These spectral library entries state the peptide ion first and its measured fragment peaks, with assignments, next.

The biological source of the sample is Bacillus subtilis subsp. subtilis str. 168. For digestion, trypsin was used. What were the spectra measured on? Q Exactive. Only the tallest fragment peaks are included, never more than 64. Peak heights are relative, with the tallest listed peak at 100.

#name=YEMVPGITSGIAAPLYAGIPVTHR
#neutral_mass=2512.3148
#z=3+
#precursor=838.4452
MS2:
293.115, 100% <b2>
1223.697, 50% <y11>
424.156, 45% <b3>
609.353, 32% <y5>
136.077, 29% <imm. Y>
1992.131, 23%
265.120, 15% <a2>
1365.766, 15% <y13>
1294.732, 13% <y12>
203.123, 12%
996.055, 12% <y20(2+)>
779.458, 11% <y7>
1013.560, 8% <y9>
850.495, 8% <y8>
1883.917, 8%
268.167, 8% <PGI internal>
768.435, 6% <y15(2+)>
155.082, 6% <PG internal>
369.217, 5% <PGIT internal>
175.120, 5% <y1>
495.232, 5% <a4>
211.145, 5% <PL internal>
598.353, 5%
456.243, 5%
523.222, 5% <b4>
224.041, 4%
697.389, 4%
351.203, 4%
626.353, 4%
228.135, 4%
305.179, 4% <y5(2+)>
185.165, 3%
199.145, 3%
183.152, 3% <PL-CO internal>
769.426, 3%
1478.878, 2%
215.139, 2% <IT internal>
379.138, 2%
305.275, 2%
240.172, 2%
867.458, 2%
580.776, 2%
573.928, 2%
201.126, 2% <VT internal>
265.605, 2%
400.218, 2%
182.997, 2%
270.777, 2%
119.754, 2%
293.147, 1%
$$$$
Estimated probability: 0.99

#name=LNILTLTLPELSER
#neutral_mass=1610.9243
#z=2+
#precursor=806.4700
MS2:
228.135, 100% <b2>
227.103, 49% <PE internal>
730.373, 46% <y6>
1158.640, 42% <y10>
846.493, 36%
341.221, 34% <b3>
944.506, 34% <y8>
234.145, 28%
340.189, 26% <LPE internal>
733.416, 25%
1057.585, 19% <y9>
199.109, 19% <PE-CO internal>
843.462, 18% <y7>
1119.540, 17%
347.229, 16%
604.367, 15%
959.574, 15%
1299.750, 13%
1298.760, 13%
503.318, 13%
1101.521, 13%
227.176, 11% <IL internal>
1271.719, 11% <y11>
147.113, 11%
200.140, 10% <a2>
129.103, 10%
1072.660, 10%
175.119, 9% <y1>
1345.646, 8%
310.212, 7%
199.181, 6% <IL-CO internal>
288.121, 6%
247.107, 6%
387.191, 6%
215.139, 6% <LT internal>
102.056, 6% <imm. E>
424.257, 5%
296.197, 5%
369.178, 4%
258.145, 4%
270.111, 4%
211.108, 4% <b2-NH3>
442.264, 4% <NILT internal>
827.430, 4%
243.134, 4% <EL internal>
537.336, 4% <b5-H2O>
201.124, 4% <LS internal>
183.112, 4% <LS-H2O internal>
328.150, 4%
587.283, 4%
285.160, 4%
312.194, 4% <TLP internal>
453.272, 4% <LPEL internal>
130.088, 4%
446.294, 4%
120.081, 4%
524.342, 4%
136.076, 4%
520.306, 3%
341.606, 3%
139.226, 3%
$$$$
Estimated probability: 0.99

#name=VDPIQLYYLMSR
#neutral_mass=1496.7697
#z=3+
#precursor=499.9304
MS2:
136.076, 100% <imm. Y>
669.338, 37% <y5>
506.276, 35% <y4>
393.191, 28% <y3>
339.204, 24% <PIQ internal>
183.150, 22% <PI-CO internal>
187.107, 11% <a2>
175.119, 10% <y1>
262.150, 10% <y2>
211.144, 9% <PI internal>
832.399, 9% <y6>
553.299, 7% <b5>
660.368, 7%
452.288, 6% <PIQL internal>
245.126, 6% <y2-NH3>
945.481, 6% <y7>
286.140, 6%
119.049, 5%
169.097, 5%
375.233, 5%
101.071, 5% <imm. Q>
197.129, 5%
304.805, 4%
376.165, 4% <y3-NH3>
1073.548, 4% <y8>
488.317, 3%
242.150, 3% <IQ internal>
215.103, 3% <b2>
249.159, 3%
139.486, 3%
776.573, 3%
666.371, 3% <b6>
648.399, 3%
322.142, 3%
119.059, 2%
$$$$
Estimated probability: 0.99

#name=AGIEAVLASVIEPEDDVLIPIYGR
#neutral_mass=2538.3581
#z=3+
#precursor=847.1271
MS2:
605.343, 100% <y5>
831.509, 28% <y7>
1386.734, 23% <y12>
718.427, 23% <y6>
457.158, 23% <PEDD internal>
541.299, 10% <b6>
725.422, 10% <b8>
893.512, 10% <b10-H2O>
442.230, 6% <b5>
654.385, 6% <b7>
342.131, 6% <PED internal>
1160.635, 6% <y10>
227.103, 6% <EP internal>
556.225, 5% <PEDDV internal>
395.204, 5% <y3>
371.190, 5% <b4>
794.444, 4% <b9-H2O>
612.340, 4%
669.313, 4% <PEDDVL internal>
930.574, 4% <y8>
183.149, 4% <IP-CO internal>
1045.613, 3% <y9>
232.141, 3% <y2>
1153.648, 3% <b12>
175.119, 3% <y1>
812.449, 3% <b9>
513.302, 3% <a6>
199.108, 3% <EP-CO internal>
211.144, 3% <IP internal>
709.390, 3%
528.229, 3%
213.160, 3% <VL internal>
1024.596, 2% <b11>
243.134, 2% <IE internal>
508.288, 2% <y4>
300.157, 2% <GIE internal>
588.315, 2% <y5-NH3>
798.354, 2%
102.056, 2% <imm. E>
378.177, 2% <y3-NH3>
330.130, 2% <DDV internal>
443.222, 2%
568.189, 2%
610.327, 2%
626.384, 2% <a7>
470.261, 2%
187.108, 2% <SV internal>
242.151, 1% <b3>
667.254, 1%
209.091, 1% <EP-H2O internal>
723.411, 1%
428.212, 1%
288.203, 1%
538.216, 1%
453.162, 1%
586.201, 1%
185.165, 1% <VL-CO internal>
359.716, 1% <y6(2+)>
555.316, 1%
355.235, 1% <AVLA internal>
1289.683, 1% <y11>
329.143, 1%
484.279, 1%
314.169, 1% <IEA internal>
$$$$
Estimated probability: 0.99